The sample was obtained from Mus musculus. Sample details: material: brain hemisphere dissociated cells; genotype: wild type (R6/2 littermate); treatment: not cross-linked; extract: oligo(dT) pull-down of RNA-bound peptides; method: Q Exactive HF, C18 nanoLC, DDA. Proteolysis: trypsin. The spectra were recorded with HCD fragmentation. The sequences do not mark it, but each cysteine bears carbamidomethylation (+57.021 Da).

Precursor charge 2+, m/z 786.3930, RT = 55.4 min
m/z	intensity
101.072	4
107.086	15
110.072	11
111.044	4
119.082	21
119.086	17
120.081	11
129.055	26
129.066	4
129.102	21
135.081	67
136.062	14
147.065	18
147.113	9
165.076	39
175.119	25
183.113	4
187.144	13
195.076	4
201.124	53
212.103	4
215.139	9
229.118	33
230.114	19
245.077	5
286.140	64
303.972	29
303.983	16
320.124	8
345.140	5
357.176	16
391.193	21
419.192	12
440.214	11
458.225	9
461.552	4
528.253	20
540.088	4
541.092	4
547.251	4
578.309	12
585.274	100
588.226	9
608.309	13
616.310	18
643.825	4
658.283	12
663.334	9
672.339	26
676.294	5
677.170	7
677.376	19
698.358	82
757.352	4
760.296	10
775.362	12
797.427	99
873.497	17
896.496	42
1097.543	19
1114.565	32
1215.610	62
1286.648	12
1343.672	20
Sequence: DLGATW[Dioxidation]VVLGHSER, high
Modifications: dioxidation on W6
Theoretical neutral mass: 1570.7740 Da
Matched intensity: 66%
Cleavages seen: 11 of 13
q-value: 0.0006
Protein: Triosephosphate isomerase (Tpi1, P17751)
Organism: Mus musculus
Residues the ladder does not order: D1-L2, S12-E13
Peak assignments: 101.072 [internal GA-CO] | 110.072 [immonium H] | 129.066 [internal GA] | 175.119 [y(1)+] | 201.124 [a(2)+] | 212.103 [internal GAT-H2O] | 229.118 [b(2)+] | 230.114 [internal GAT] | 286.140 [b(3)+] | 320.124 [internal TW[Dioxidation]] | 357.176 [b(4)+] | 391.193 [y(3)+] | 419.192 [internal TW[Dioxidation]V] | 440.214 [b(5)-H2O+] | 458.225 [b(5)+] | 528.253 [y(4)+] | 585.274 [y(5)+] | 608.309 [y(10)++] | 643.825 [y(11)++] | 658.283 [b(6)-H2O+] | 663.334 [y(12)-H2O++] | 672.339 [y(12)++] | 676.294 [b(6)+] | 698.358 [y(6)+] | 757.352 [b(7)-H2O+] | 775.362 [b(7)+] | 797.427 [y(7)+] | 896.496 [y(8)+] | 1097.543 [y(9)-NH3+] | 1114.565 [y(9)+] | 1215.610 [y(10)+] | 1286.648 [y(11)+] | 1343.672 [y(12)+]